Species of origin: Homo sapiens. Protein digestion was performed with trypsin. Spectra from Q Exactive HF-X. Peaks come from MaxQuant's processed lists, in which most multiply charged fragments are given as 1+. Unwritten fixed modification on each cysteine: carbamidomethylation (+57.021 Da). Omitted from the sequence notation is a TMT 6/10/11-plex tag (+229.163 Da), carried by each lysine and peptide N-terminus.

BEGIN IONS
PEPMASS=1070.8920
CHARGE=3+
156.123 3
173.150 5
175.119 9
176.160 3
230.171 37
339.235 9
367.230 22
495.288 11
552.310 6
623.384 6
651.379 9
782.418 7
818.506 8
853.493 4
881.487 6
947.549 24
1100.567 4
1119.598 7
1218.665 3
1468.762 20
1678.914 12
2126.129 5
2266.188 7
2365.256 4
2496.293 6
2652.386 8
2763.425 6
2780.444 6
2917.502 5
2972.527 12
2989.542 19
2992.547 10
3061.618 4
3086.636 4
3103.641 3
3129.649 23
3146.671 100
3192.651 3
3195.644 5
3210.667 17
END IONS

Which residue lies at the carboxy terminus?
Arginine (R).

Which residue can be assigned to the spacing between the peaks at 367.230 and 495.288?
The two peaks differ by 128.058; this matches glutamine (Q), residue mass 128.059.

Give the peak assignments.
ion	m/z
y1+ +R	175.119
y5+	818.506
y6+ +E	947.549
y8+ +GD	1119.598
y9+ +V	1218.665
y11+ +SY	1468.762
y15+	2126.129
b1+ +H	367.230
b2+ +Q	495.288
b3+ +G	552.310
b4+ +V	651.379
b5+ +M	782.418
b6+ +V	881.487
y17-CH4SO+	2266.188
y18-CH4SO+	2365.256
y19-CH4SO+	2496.293
y21-CH4SO+	2652.386
y22-CH4SO+	2780.444
b12-CH4SO+	1678.914
a1+	339.235
a4+	623.384
a6+	853.493
precursor+	3210.667
intact tag	230.171

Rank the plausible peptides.
HQGVMVGM[Oxidation]GQKDSYVGDEAQSKR (very strong, 99%)

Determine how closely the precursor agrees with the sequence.
The calculated value is m/z 1070.8916, and the resulting error is +0.4 ppm.

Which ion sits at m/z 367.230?
The ion b1+ accounts for m/z 367.230: the first residue (H), charge 1+.